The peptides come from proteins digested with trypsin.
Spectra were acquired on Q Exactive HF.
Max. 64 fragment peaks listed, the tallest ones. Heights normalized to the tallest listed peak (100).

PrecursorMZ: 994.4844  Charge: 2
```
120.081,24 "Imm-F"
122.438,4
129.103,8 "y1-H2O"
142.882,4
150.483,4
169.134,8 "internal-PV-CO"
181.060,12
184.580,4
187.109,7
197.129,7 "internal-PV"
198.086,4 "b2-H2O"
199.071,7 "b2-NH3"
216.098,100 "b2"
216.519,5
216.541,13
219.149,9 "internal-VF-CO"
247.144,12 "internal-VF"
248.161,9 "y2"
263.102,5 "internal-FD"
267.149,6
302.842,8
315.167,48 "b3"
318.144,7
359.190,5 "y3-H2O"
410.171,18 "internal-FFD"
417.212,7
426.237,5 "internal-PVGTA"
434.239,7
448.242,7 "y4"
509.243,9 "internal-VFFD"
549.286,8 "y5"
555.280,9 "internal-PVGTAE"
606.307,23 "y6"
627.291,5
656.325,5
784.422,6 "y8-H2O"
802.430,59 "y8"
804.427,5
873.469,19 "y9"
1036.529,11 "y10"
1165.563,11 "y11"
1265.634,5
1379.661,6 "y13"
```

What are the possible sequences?
SQVFFDVEYAPVGTAETK
Confidence: very strong

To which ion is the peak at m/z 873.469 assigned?
m/z 873.469 is labelled y9, which refers to the last 9 residues (APVGTAETK), charge 1+.

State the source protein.
Peptidyl-prolyl cis-trans isomerase (NFIA_080530, A1DFF2, Neosartorya fischeri), residues 2 to 19.

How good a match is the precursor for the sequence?
Theoretical m/z = 994.4860, thus error = -1.6 ppm.

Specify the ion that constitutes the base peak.
Assignment for m/z 216.098: b2, i.e. the first 2 residues (SQ), charge 1+.